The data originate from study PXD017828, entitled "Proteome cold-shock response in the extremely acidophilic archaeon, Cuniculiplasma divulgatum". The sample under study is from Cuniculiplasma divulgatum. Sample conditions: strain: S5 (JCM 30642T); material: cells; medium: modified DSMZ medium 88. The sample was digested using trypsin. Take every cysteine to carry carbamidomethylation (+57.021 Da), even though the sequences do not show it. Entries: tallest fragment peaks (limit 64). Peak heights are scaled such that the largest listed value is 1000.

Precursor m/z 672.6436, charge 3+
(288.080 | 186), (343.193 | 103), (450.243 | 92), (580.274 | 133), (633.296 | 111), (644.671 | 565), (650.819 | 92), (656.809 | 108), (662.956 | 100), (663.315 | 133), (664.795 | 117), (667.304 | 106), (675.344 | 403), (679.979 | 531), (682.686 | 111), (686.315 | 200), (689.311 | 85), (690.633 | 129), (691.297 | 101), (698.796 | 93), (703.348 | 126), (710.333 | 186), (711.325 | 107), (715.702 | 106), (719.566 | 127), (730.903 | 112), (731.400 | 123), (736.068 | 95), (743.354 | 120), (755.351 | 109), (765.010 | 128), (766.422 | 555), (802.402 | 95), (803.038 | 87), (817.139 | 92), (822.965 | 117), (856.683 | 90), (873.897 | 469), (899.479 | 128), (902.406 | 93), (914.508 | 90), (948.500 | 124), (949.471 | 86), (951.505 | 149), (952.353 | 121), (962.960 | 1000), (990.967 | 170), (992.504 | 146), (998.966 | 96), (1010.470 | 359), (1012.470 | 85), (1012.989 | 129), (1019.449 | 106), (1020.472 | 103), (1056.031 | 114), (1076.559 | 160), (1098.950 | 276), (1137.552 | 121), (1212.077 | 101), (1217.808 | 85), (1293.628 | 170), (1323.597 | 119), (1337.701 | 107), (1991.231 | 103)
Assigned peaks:
  951.505 y8
  952.353 b8
Shortlist:
1. FSNDTEEEIQFLDGMLK [low]
Measured neutral mass: 2014.909 Da